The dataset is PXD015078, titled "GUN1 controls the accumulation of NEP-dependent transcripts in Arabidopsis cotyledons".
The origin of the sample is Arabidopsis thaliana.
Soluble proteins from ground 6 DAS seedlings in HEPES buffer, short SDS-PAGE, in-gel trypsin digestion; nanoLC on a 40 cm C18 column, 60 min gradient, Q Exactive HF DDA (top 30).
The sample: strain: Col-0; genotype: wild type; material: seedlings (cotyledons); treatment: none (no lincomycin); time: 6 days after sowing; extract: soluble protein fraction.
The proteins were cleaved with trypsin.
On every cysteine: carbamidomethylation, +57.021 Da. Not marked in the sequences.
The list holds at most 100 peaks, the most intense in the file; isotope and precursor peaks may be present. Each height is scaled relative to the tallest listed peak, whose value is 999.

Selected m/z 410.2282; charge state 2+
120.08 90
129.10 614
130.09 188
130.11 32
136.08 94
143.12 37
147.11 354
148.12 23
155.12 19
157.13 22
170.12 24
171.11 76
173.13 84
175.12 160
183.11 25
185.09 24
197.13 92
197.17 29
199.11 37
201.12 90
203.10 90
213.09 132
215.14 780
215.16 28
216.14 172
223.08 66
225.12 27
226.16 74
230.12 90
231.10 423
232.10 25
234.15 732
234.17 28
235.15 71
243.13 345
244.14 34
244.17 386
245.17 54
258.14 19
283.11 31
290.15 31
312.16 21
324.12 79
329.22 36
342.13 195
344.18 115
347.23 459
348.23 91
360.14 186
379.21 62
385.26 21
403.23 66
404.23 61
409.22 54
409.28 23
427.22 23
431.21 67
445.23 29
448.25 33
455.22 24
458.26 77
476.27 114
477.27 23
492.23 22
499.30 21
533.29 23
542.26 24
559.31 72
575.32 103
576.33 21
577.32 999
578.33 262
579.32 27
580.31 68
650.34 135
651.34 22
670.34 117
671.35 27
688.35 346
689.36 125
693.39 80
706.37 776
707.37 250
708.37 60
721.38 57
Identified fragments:
- 577.32: y5+
- 215.14: a2+
- 706.37: y6+
- 234.15: y2+
- 129.10: y1-H2O+
- 347.23: y3+
- 231.10: internal-ET
- 147.11: y1+
- 688.35: y6-H2O+
- 243.13: b2+
- 578.33: y5+ 13C
- 707.37: y6+ 13C
- 342.13: internal-ETE-H2O
- 130.09: y1-NH3+
- 360.14: internal-ETE
- 216.14: y2-H2O+
- 213.09: internal-ET-H2O
- 689.36: y6-H2O+ 13C
- 344.18: b3+
- 476.27: y4+
- 348.23: y3+ 13C
- 203.10: internal-ET-CO
- 201.12: internal-LS
- 173.13: internal-LS-CO
- 458.26: y4-H2O+
- 559.31: y5-H2O+
- 235.15: y2+ 13C
- 431.21: internal-TELS
- 708.37: y6+ 13C2
- 329.22: y3-H2O+
- 244.14: b2+ 13C
- 130.11: y1-H2O+ 13C
- 225.12: b2-H2O+
- 183.11: internal-LS-H2O
- 232.10: internal-ET 13C
- 455.22: b4-H2O+
- 148.12: y1+ 13C
- 477.27: y4+ 13C
Peptide: IETELSK
Conf.: 0.85
Alternatives: LETEISK (0.10)
Leucine and isoleucine cannot be told apart here.
Chemical formula: C35H62N8O14; Matched intensity: 76%; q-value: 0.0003; Order not fixed by the main ion series: none